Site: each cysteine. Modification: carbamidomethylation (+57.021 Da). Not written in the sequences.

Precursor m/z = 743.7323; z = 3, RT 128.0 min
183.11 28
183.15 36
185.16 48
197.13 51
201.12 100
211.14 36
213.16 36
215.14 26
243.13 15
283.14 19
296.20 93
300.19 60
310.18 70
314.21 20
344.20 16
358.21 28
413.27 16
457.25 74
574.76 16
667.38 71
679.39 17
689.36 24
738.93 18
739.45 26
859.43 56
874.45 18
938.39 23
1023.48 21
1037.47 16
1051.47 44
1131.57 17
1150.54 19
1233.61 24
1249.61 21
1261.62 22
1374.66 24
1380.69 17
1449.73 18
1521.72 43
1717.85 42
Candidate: ISLVVPVFNEEEAIPIFYK plus a sodium ion in place of a proton (+21.982 Da), site not determined
P(correct): 0.90
Also possible: none close
Observed mass: 2228.175 Da
Ion assignments:
183.11 28 b2-H2O
183.15 36 internal IP-CO
185.16 48 internal LV-CO
197.13 51 internal VP
201.12 100 b2
211.14 36 internal IP
213.16 36 internal LV
215.14 26 unassigned
243.13 15 unassigned
283.14 19 unassigned
296.20 93 b3-H2O
300.19 60 internal SLV
310.18 70 y2
314.21 20 b3
344.20 16 internal PVF
358.21 28 internal PIF
413.27 16 b4
457.25 74 y3
574.76 16 unassigned
667.38 71 y5
679.39 17 unassigned
689.36 24 unassigned
738.93 18 unassigned
739.45 26 unassigned
859.43 56 y14 2+
874.45 18 unassigned
938.39 23 unassigned
1023.48 21 unassigned
1037.47 16 unassigned
1051.47 44 unassigned
1131.57 17 y9
1150.54 19 unassigned
1233.61 24 unassigned
1249.61 21 unassigned
1261.62 22 unassigned
1374.66 24 y11
1380.69 17 unassigned
1449.73 18 b13
1521.72 43 y12
1717.85 42 y14

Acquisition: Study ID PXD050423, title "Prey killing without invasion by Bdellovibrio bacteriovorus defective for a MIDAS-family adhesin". Proteomics of empty E. coli prey bdelloplasts left after predation by a Bdellovibrio bacteriovorus mutant lacking the MIDAS adhesin gene bd0875. The aim was to show that predator proteins secreted during failed invasion remain in the dead prey. A single enriched sample was analysed. Urea denaturation, TCEP reduction, chloroacetamide alkylation, LysC and trypsin digestion, C18 stage-tip desalting; nanoLC (C18, 120 min gradient) on Q Exactive, DDA, HCD. Conditions of this sample: organism: Escherichia coli prey with Bdellovibrio bacteriovorus predator; strain: B. bacteriovorus HD100 Δbd0875 on E. coli S17-1; material: empty bdelloplasts enriched by Percoll gradient; genotype: predator deletion of bd0875 (MIDAS adhesin). enzyme=trypsin. Instrument: Q Exactive, HCD.